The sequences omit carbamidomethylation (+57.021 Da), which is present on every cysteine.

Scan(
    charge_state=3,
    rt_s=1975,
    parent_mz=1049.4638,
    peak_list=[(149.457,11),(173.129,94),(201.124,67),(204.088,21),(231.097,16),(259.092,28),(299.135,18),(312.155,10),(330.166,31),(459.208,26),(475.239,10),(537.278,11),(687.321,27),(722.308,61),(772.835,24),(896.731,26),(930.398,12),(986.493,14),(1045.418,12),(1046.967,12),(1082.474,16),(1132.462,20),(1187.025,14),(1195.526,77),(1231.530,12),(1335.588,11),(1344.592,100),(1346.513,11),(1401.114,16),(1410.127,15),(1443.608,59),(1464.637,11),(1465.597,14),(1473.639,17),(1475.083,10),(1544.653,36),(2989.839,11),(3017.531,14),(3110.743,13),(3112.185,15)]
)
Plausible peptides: {"TVEEPSNPEASSSTSVTPDVSDNEPDHYR": 0.99}
PTMs: none; Molecular formula: C129H196N36O56; Mass error: +3.2 ppm; Bond coverage: 14 of 28; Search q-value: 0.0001; From protein: Phosphatidylinositol 3,4,5-trisphosphate 3-phosphatase and dual-specificity protein phosphatase PTEN (Pten, O08586); Location: 350-378; Species: Mus musculus; Precursor neutral mass: 3145.370 Da
Annotation: [(173.129, "a2"), (201.124, "b2"), (231.097, "internal-EE-CO"), (259.092, "internal-EE"), (299.135, "internal-PSN"), (312.155, "b3-H2O"), (330.166, "b3"), (459.208, "b4"), (475.239, "y3"), (687.321, "y5"), (722.308, "y12^2"), (772.835, "y13^2"), (930.398, "y7"), (1045.418, "y8"), (1046.967, "y19^2"), (1082.474, "y20^2"), (1132.462, "y9"), (1187.025, "y22-NH3^2"), (1195.526, "y22^2"), (1231.530, "y10"), (1335.588, "y25-H2O^2"), (1344.592, "y25^2"), (1443.608, "y12"), (1464.637, "y27-H2O^2"), (1473.639, "y27^2"), (1544.653, "y13")]

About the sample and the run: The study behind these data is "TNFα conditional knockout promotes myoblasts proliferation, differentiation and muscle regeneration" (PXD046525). In terms of species, the sample is from Mus musculus. Conditions of this sample: material: primary myoblasts; genotype: floxed control (Tnf flox); time: 2 days differentiation; extract: cytoplasmic protein fraction. For digestion, trypsin was used. The spectra come from Orbitrap Exploris 480, and fragmentation was by HCD.